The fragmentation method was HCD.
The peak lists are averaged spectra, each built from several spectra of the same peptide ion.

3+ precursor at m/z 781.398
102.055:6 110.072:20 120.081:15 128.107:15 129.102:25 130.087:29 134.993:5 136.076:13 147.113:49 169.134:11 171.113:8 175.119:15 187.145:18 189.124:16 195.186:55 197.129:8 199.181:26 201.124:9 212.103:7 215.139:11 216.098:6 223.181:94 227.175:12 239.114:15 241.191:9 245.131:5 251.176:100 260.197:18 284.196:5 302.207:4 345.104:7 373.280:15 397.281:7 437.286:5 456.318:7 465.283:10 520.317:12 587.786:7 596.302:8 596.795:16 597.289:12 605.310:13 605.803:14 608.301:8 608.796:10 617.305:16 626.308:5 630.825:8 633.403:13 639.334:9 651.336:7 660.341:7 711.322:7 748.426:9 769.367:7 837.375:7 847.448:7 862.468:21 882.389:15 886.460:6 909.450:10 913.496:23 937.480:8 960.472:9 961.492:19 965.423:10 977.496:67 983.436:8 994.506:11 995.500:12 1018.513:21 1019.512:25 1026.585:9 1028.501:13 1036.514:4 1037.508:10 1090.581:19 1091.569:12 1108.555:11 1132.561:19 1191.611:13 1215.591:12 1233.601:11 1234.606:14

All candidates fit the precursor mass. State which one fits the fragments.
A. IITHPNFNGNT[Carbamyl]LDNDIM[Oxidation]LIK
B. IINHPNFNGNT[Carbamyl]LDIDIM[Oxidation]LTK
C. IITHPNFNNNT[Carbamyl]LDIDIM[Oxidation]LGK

A
How many b and y ions match? 15 for A, 2 for B and 5 for C.

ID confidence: confident, 99%
Assignments:
- H immonium, 110.07
- F immonium, 120.08
- y1-H2O, 129.10
- y1-NH3, 130.09
- y1, 147.11
- y3^2+, 187.15
- a2, 199.18
- b2, 227.18
- y2, 260.20
- internal DND, 345.10
- y3, 373.28
- a4, 437.29
- y4-CH4SO, 456.32
- b4, 465.28
- y4, 520.32
- y5, 633.40
- y6, 748.43
- y7, 862.47
- y8-CH4SO, 913.50
- b8, 937.48
- y8-NH3, 960.47
- y8, 977.50
- b9, 994.51
- b9 iso1, 995.50
- y9-CH4SO, 1026.59
- y9, 1090.58
- y9 iso1, 1091.57
- b10, 1108.56